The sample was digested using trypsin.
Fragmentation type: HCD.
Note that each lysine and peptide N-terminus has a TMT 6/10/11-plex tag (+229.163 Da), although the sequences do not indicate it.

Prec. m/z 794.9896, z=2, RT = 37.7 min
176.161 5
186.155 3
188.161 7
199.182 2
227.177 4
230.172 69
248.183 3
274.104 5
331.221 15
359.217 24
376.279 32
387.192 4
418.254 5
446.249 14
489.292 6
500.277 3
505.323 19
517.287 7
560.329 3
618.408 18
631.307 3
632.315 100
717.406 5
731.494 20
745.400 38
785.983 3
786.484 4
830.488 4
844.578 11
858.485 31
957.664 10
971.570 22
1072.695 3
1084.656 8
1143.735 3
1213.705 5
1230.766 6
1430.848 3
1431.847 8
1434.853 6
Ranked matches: {"ESADIILLEK": 0.99}
Chemical formula: C66[13C]8H127N13[15N]2O22 | Calculated monoisotopic mass: 1587.9489 Da | Precursor mass error: +9.9 ppm | Backbone bonds with an ion: 9 of 9 | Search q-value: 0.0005 | Measured neutral mass: 1587.965 Da
Matched peaks: b4 = 632.32 | whole tag = 230.17 | b5 = 745.40 | y1 = 376.28 | b6 = 858.49 | b1 = 359.22 | b7 = 971.57 | y4 = 731.49 | y2 = 505.32 | y3 = 618.41 | a1 = 331.22 | b2 = 446.25 | y5 = 844.58 | y6 = 957.66 | b8 = 1084.66 | b3 = 517.29 | a3 = 489.29 | y9 = 1230.77 | a2 = 418.25 | b9 = 1213.71 | int SAD = 274.10 | a5 = 717.41 | p-NH3^2+ = 786.48 | int SADI = 387.19 | int II = 227.18 | a6 = 830.49 | p-H2O^2+ = 785.98 | y7 = 1072.70 | y8 = 1143.74 | int II-CO = 199.18